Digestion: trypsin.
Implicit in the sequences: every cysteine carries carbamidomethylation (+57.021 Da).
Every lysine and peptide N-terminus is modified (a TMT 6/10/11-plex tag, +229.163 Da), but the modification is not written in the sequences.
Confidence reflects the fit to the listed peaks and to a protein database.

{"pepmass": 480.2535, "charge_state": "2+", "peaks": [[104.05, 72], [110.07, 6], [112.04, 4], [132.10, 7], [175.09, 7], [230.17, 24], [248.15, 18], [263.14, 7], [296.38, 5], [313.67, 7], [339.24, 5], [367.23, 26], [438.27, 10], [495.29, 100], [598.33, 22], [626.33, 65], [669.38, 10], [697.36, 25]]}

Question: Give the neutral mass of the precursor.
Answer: From (m/z − 1.00728) × 2 we get 958.492 Da.

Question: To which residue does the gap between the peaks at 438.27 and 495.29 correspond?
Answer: The difference is 57.02, which corresponds to glycine (G), residue mass 57.02.

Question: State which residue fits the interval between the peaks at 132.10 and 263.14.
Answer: Delta = 131.04; match: methionine (M) (residue mass 131.04).

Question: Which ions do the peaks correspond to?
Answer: 104.05 -> immonium M; 110.07 -> immonium H; 132.10 -> y1; 230.17 -> cleaved tag; 263.14 -> y2; 313.67 -> b4++; 339.24 -> a1; 367.23 -> b1; 438.27 -> b2; 495.29 -> b3; 598.33 -> a4; 626.33 -> b4; 697.36 -> b5

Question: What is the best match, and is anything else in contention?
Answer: HAGMAML
P(correct): 0.99

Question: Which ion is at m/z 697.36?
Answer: The ion observed at m/z 697.36 is b5. It represents the first 5 residues (HAGMA), charge 1+.

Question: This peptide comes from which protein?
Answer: Activin receptor type-2A (ACVR2A, P27037), residues 448 to 454.

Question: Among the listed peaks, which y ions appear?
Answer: y1 and y2.

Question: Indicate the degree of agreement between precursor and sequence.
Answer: Taking 480.2538 as the calculated m/z, the error equals -0.7 ppm.